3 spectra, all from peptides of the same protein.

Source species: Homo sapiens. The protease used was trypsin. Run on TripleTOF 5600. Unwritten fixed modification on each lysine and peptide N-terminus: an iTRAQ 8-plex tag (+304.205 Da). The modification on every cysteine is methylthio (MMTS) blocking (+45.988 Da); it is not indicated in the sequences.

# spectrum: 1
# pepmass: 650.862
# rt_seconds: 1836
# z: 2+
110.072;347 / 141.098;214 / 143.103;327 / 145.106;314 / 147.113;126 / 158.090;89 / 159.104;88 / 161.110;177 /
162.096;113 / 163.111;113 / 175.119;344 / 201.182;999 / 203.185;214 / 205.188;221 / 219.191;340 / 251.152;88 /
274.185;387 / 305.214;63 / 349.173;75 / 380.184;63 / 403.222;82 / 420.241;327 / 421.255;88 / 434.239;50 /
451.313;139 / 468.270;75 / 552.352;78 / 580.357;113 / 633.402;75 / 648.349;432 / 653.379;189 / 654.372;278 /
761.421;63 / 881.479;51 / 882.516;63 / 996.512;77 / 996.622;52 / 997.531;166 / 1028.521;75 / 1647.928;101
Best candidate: DIDIHEVR (near certain)
Ion assignments:
110.07	imm(H)
158.09	y1-NH3
175.12	y1
274.19	y2
305.21	intact tag
403.22	y3
420.24	b1
648.35	b3
653.38	y5
761.42	b4
881.48	y7

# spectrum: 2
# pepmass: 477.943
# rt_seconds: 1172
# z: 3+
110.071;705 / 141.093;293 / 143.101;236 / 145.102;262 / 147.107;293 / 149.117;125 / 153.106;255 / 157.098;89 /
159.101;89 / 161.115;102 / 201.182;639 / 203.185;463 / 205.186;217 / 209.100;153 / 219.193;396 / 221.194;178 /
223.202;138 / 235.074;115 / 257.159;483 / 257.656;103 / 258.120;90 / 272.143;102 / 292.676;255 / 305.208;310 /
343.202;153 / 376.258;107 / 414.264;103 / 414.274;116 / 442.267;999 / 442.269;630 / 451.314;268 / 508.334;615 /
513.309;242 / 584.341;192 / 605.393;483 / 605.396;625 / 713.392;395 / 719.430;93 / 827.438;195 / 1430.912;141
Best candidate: HAAENPGK (near certain)
Ion assignments:
110.07	imm(H)
257.16	b2^2+
292.68	b3^2+
414.27	a1
442.27	b1
451.31	y1
508.33	y2
513.31	b2
584.34	b3
605.39	y3
713.39	b4
719.43	y4
827.44	b5

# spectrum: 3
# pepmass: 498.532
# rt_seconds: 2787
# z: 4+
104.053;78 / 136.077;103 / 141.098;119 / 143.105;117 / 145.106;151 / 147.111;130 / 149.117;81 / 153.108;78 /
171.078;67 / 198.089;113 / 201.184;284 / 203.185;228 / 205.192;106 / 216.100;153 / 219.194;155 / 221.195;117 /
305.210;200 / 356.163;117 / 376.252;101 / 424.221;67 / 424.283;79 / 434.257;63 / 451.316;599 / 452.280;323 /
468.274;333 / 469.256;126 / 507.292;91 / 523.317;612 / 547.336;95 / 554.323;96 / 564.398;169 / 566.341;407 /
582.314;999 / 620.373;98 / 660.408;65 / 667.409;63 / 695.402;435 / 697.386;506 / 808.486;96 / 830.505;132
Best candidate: YNILGTNTIMDK (near certain)
Ion assignments:
104.05	imm(M)
136.08	imm(Y)
305.21	intact tag
451.32	y1
468.27	b1
554.32	a2
566.34	y2
582.31	b2
667.41	a3
695.40	b3
697.39	y3
808.49	b4

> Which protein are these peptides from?
Heterogeneous nuclear ribonucleoprotein U (HNRNPU, Q00839).

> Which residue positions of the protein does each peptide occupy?
DIDIHEVR (353-360), HAAENPGK (517-524), YNILGTNTIMDK (525-536).

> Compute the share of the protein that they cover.
28 out of 825 residues (3%).